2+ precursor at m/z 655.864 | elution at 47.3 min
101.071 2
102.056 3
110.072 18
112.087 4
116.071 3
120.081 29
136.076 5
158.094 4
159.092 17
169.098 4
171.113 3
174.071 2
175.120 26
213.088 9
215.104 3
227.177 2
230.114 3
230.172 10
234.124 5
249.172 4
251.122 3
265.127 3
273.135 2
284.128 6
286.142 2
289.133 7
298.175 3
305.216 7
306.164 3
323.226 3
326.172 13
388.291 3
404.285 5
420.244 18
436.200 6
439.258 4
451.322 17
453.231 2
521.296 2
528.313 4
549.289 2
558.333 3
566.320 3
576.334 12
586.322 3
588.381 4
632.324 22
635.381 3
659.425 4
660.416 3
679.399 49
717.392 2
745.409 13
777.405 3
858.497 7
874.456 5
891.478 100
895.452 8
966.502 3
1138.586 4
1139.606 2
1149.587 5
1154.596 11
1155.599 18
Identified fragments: y1 +R = 175.120; y2 +M = 306.164; y3 +F = 453.231; y4 +L = 566.320; y5 +I = 679.399; y7 +PD = 891.478; b1 +[+304.2071]-D = 420.244; b3 +PD = 632.324; b4 +I = 745.409; b5 +L = 858.497; y1-NH3 = 158.094; y2-NH3 = 289.133; y3-NH3 = 436.200; y4-NH3 = 549.289; y6-NH3 = 777.405; y7-NH3 = 874.456; int(PD) = 213.088; int(IL) = 227.177; int(PDI) = 326.172; int(PDIL) = 439.258; Imm-R-NH3 = 112.087; Imm-F = 120.081; cleaved tag = 305.216
Potential peptides:
#1 [+304.2071]-DPDILFMR | very strong
Mods: a TMTpro tag on the N-terminus
Elemental formula: C53[13C]7H96N12[15N]2O16S
Theoretical neutral mass: 1309.7025 Da
Cleavages seen: 6 of 7
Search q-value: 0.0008
From protein: Ras GTPase-activating protein 1 (Rasa1, E9PYG6)
Location: 658-665
Residues the ladder does not order: P2-D3

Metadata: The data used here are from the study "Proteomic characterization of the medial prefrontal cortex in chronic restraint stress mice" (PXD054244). Organism: Mus musculus. Sample details: material: medial prefrontal cortex. The protein sample was treated with trypsin for digestion. The instrument used was Orbitrap Fusion Lumos.